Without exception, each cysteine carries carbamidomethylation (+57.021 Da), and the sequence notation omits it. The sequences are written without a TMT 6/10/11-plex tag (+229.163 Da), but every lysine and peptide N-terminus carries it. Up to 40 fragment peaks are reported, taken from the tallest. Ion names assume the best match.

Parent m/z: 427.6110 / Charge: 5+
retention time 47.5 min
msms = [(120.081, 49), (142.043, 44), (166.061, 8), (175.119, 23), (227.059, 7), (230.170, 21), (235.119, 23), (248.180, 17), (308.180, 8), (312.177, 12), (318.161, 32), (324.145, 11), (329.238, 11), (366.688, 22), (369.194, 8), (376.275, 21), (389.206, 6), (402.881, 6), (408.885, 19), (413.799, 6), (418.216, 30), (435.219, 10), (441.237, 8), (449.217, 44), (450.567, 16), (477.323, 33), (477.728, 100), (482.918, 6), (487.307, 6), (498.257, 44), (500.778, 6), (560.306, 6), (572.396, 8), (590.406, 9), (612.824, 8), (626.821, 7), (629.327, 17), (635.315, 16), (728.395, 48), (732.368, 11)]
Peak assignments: 120.08 is imm(F); 498.26 is y3; 318.16 is y4²⁺; 175.12 is y1; 366.69 is y5²⁺; 230.17 is intact tag; 635.32 is y4; 312.18 is y2; 732.37 is y5
Interpretation: PCCVHGMAIFPHWHR
Estimated confidence: fairly confident
Modified residues: only the fixed ones
Calculated mass: 2133.0174 Da
Intensity explained: 29%
Specificity: one end was not made by the enzyme
Order not shown by the fragments: P1-F10

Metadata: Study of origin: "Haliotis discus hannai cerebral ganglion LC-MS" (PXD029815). This sample is of Haliotis discus hannai origin. Experimental condition: run type: fraction series; material: cerebral ganglion; time of day: 00:00 (group D) and 12:00 (group L) mixed in TMT set. The digesting enzyme was trypsin. Mass spectrometer: LTQ FT. Fragmentation method: HCD.